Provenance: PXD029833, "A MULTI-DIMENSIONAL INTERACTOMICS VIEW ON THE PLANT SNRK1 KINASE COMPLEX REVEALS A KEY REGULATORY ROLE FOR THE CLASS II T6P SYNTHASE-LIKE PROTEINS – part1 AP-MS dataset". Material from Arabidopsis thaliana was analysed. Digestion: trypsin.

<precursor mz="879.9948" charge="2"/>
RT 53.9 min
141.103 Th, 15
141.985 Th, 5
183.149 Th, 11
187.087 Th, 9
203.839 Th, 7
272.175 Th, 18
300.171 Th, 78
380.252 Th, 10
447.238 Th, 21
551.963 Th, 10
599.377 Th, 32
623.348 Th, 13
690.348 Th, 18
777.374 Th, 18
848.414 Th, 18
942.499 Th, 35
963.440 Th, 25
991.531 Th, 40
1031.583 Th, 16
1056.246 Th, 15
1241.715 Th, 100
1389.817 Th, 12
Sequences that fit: {"LWFAPLGVEFPLEIK": 0.90}
Modifications: none | Elemental formula: C89H131N17O20 | Backbone bonds with an ion: 5 of 14 | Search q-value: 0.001 | Measured neutral mass: 1757.975 Da | Order not shown by the fragments: L1-W2, P5-L6, G7-F10, P11-K15
Interpreted peaks:
a2	272.175
b2	300.171
b3	447.238
y5	599.377
y9	1031.583
y11	1241.715